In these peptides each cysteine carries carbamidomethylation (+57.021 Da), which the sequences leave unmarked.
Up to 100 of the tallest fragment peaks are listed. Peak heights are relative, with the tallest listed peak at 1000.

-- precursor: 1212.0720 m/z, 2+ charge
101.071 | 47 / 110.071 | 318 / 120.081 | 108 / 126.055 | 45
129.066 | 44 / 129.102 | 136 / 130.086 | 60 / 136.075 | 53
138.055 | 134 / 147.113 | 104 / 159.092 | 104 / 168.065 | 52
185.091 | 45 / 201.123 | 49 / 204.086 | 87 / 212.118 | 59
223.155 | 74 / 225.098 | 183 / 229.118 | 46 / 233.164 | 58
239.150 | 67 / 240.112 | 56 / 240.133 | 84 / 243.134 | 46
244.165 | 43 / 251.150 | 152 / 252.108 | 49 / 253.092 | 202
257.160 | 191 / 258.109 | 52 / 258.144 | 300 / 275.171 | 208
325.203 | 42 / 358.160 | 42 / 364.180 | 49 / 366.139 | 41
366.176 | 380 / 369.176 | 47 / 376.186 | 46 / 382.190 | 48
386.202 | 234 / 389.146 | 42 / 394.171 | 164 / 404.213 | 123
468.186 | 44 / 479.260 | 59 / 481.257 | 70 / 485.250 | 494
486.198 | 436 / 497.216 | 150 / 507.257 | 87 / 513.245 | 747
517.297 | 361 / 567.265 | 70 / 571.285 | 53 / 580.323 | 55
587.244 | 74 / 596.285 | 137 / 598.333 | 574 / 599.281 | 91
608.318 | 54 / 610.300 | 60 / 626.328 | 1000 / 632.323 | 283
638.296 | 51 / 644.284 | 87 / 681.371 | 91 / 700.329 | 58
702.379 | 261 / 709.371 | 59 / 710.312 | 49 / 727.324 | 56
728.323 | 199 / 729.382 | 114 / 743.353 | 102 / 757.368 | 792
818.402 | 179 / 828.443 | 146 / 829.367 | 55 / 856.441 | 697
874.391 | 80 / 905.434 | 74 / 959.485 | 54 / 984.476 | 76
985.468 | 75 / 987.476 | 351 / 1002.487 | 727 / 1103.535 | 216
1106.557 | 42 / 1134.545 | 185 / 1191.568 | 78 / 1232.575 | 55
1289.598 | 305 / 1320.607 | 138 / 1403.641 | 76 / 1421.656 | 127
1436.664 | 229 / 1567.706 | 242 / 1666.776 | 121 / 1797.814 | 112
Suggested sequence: FIDHLMVMFGETPSWDLEQK, high
Precursor mass error: -1.8 ppm; Cleavages seen: 17 of 19; Source protein: Tetratricopeptide repeat protein 4 (TTC4, O95801); Organism: Homo sapiens; Measured neutral mass: 2422.129 Da; Order taken from the database: F1-D3
Assigned peaks:
immonium Q 101.071
immonium H 110.071
immonium F 120.081
y1-H2O 129.102
y1-NH3 130.086
y1 147.113
immonium W 159.092
int(PS) 185.091
int(ID-CO) 201.123
int(HL-CO) 223.155
int(DH-CO) 225.098
int(ID) 229.118
a2 233.164
int(LE) 243.134
int(HL) 251.150
int(DH) 253.092
y2-H2O 257.160
int(EQ) 258.109
y2-NH3 258.144
y2 275.171
int(DLE) 358.160
int(IDH) 366.176
b3 376.186
int(HLM) 382.190
y3-H2O 386.202
int(SWD) 389.146
y3 404.213
int(IDHL) 479.260
int(HLMV) 481.257
a4 485.250
int(PSWD) 486.198
int(DHLM) 497.216
b4 513.245
y4 517.297
b10^2 596.285
a5 598.333
int(PSWDL) 599.281
b5-H2O 608.318
b5 626.328
y5 632.323
int(PSWDLE) 728.323
b6 757.368
y6 818.402
a7 828.443
b7 856.441
y7 905.434
a8 959.485
y8-H2O 984.476
y8-NH3 985.468
b8 987.476
y8 1002.487
y9 1103.535
a9 1106.557
b9 1134.545
b10 1191.568
y10 1232.575
y11 1289.598
b11 1320.607
b12-H2O 1403.641
b12 1421.656
y12 1436.664
y13 1567.706
y14 1666.776
y15 1797.814

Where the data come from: This one is from Homo sapiens. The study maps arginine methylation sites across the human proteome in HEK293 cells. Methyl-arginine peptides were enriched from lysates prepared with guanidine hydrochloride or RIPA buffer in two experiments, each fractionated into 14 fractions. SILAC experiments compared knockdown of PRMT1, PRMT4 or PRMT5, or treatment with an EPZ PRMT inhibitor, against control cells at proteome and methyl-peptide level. Sample details: strain: HEK293; material: cells; extract: total proteome; method: SILAC labelling; fraction: 02. Enzymatic digestion was performed using trypsin. Acquired with HCD fragmentation.